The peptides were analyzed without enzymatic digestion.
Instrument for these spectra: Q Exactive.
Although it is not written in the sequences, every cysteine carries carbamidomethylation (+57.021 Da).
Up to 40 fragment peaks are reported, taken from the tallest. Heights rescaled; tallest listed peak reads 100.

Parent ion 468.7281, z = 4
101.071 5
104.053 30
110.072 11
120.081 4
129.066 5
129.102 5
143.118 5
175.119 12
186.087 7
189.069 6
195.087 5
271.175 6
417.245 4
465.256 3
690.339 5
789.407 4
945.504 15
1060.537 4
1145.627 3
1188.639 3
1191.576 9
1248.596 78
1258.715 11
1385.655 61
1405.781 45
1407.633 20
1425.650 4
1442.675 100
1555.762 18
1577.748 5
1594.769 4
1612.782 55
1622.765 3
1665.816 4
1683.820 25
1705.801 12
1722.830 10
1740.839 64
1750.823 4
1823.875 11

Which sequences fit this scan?
MGAGLGHGMDRVGSEIER
Match probability: 99%

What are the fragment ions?
175.119 -> y1 | 417.245 -> y3 | 690.339 -> y6 | 789.407 -> y7 | 945.504 -> y8 | 1060.537 -> y9 | 1191.576 -> y10 | 1248.596 -> y11 | 1385.655 -> y12 | 1442.675 -> y13 | 1555.762 -> y14 | 1612.782 -> y15 | 1683.820 -> y16 | 1740.839 -> y17 | 189.069 -> b2 | 1425.650 -> y13-NH3 | 1594.769 -> y15-H2O | 1665.816 -> y16-H2O | 1722.830 -> y17-H2O | 101.071 -> int. GA-CO | 129.066 -> int. GA | 186.087 -> int. GAG | 195.087 -> int. GH | 104.053 -> immonium M | 110.072 -> immonium H

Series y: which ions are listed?
y1, y3, y6, y7, y8, y9, y10, y11, y12, y13, y14, y15, y16 and y17.

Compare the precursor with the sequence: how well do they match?
The calculated m/z comes out at 468.7267, for an error of +2.9 ppm.

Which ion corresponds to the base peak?
m/z 1442.675 represents y13, namely the last 13 residues (GHGMDRVGSEIER), charge 1+.